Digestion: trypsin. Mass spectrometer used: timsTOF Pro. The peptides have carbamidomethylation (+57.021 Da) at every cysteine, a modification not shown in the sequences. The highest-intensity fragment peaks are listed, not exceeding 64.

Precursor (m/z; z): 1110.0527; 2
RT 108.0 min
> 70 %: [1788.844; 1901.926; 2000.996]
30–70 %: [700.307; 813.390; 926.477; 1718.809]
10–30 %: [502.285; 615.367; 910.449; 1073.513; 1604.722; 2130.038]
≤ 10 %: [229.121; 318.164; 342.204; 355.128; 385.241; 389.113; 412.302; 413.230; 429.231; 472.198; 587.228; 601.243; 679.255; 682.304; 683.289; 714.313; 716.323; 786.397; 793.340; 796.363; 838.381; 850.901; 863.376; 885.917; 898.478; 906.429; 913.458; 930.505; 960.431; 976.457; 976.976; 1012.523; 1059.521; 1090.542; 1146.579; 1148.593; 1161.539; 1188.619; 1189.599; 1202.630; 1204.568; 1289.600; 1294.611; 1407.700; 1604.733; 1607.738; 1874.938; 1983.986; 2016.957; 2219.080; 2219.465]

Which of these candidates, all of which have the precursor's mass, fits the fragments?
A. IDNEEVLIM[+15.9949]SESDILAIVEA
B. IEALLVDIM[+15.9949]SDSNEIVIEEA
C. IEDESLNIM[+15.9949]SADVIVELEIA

IDNEEVLIM[+15.9949]SESDILAIVEA, listed as A. b and y ion matches: 16 for A, 2 for B and 2 for C.

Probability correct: 99%
Identified fragments:
m/z 318.16: y(3)
m/z 429.23: int(SDIL)
m/z 472.20: b(4)
m/z 502.29: y(5)
m/z 601.24: b(5)
m/z 615.37: y(6)
m/z 682.30: b(6)-H2O
m/z 683.29: b(6)-NH3
m/z 700.31: b(6)
m/z 796.36: b(7)-NH3
m/z 813.39: b(7)
m/z 898.48: a(8)
m/z 926.48: b(8)
m/z 930.51: y(9)
m/z 1073.51: b(9)
m/z 1146.58: y(11)
m/z 1604.73: b(14)
m/z 1788.84: b(16)
m/z 1901.93: b(17)
m/z 1983.99: b(18)-NH3
m/z 2001.00: b(18)
m/z 2130.04: b(19)
m/z 2219.08: p